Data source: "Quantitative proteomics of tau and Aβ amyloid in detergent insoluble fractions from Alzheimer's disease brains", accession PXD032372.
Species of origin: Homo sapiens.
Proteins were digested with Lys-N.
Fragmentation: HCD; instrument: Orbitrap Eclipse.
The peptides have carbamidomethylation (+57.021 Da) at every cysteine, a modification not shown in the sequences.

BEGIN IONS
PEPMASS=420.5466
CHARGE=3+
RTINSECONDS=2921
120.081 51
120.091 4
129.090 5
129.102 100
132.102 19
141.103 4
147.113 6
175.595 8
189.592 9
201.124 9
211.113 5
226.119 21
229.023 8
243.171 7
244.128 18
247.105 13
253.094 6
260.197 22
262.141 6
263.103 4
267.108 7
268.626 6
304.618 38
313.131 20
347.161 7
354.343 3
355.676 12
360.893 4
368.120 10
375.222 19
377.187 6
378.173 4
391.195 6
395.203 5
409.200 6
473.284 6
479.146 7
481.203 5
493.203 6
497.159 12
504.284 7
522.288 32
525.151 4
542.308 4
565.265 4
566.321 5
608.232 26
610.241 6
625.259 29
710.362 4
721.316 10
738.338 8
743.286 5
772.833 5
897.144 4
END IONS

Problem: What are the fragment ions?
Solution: imm F (120.081); y1 (132.102); b3-NH3(2+) (189.592); y2-NH3 (243.171); internal DK (244.128); b4-NH3(2+) (247.105); internal HD (253.094); y2 (260.197); internal FD (263.103); internal EH (267.108); b5-NH3(2+) (304.618); b5(2+) (313.131); internal HDD (368.120); y3 (375.222); b3-H2O (377.187); b3-NH3 (378.173); internal FDK (391.195); b3 (395.203); internal HDDI (481.203); b4-NH3 (493.203); internal EHDD (497.159); y4-H2O (504.284); y4 (522.288); b5-NH3 (608.232); b5 (625.259); b6-NH3 (721.316); b6 (738.338)

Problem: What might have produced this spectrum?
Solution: KEHDDIFDKL
Match confidence: 0.99

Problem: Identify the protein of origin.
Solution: Dynamin-like GTPase OPA1, mitochondrial (OPA1, O60313), residues 691 to 700.

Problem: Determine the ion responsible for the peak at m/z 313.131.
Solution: m/z 313.131, ion b5(2+), the first 5 residues (KEHDD), charge 2+.